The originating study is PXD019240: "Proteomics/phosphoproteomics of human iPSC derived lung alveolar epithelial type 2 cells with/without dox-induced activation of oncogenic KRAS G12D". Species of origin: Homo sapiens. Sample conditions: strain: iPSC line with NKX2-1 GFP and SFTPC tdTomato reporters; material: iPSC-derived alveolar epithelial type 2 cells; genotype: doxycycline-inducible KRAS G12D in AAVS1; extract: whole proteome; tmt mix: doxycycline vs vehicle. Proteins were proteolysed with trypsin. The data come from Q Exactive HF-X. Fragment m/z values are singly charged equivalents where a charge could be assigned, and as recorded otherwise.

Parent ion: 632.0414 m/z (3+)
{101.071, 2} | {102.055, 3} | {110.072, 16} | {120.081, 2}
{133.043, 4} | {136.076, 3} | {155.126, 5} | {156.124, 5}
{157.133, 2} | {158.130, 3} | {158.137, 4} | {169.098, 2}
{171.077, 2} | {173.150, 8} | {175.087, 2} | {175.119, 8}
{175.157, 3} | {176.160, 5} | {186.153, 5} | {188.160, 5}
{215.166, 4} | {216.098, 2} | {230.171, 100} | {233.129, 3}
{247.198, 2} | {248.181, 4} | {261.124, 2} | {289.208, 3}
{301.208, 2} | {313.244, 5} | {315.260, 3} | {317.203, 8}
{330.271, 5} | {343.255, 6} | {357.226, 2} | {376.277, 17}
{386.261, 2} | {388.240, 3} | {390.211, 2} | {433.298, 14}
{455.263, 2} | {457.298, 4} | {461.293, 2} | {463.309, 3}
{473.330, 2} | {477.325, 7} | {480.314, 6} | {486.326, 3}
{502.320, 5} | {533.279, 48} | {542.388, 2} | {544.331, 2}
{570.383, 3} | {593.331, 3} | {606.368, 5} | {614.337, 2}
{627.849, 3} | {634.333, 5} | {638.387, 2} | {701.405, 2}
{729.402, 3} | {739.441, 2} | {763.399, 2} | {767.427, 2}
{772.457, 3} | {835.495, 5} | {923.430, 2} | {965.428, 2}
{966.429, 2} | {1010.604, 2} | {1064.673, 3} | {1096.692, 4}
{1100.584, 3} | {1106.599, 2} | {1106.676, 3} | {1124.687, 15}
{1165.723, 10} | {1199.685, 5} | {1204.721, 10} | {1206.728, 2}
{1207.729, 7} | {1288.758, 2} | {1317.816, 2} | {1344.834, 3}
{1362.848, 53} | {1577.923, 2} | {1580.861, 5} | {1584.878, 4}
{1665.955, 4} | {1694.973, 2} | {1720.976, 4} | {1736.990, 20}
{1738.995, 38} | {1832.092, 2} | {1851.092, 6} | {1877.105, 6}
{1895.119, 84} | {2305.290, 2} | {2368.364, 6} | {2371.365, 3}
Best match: (tmt)-STDPVTTK(tmt)ETK(tmt)
Confidence: almost certain, 99%
Modifications: a TMT 6/10/11-plex tag on the N-terminus, a TMT 6/10/11-plex tag on K8 and a TMT 6/10/11-plex tag on K11
Theoretical neutral mass: 1893.1027 Da
Cleavages seen: 7 of 10
Organism: Homo sapiens
Residues the ladder does not order: T2-D3, P4-V5, T7-K8
Assigned peaks: tag ion 230.171; b3 533.279; y1 376.277; y6 1165.723; b1 317.203; y2 477.325; y3 606.368; b5 729.402; y5 1064.673; immonium E 102.055; a1 289.208; b8 1288.758; y10 1577.923; a5 701.405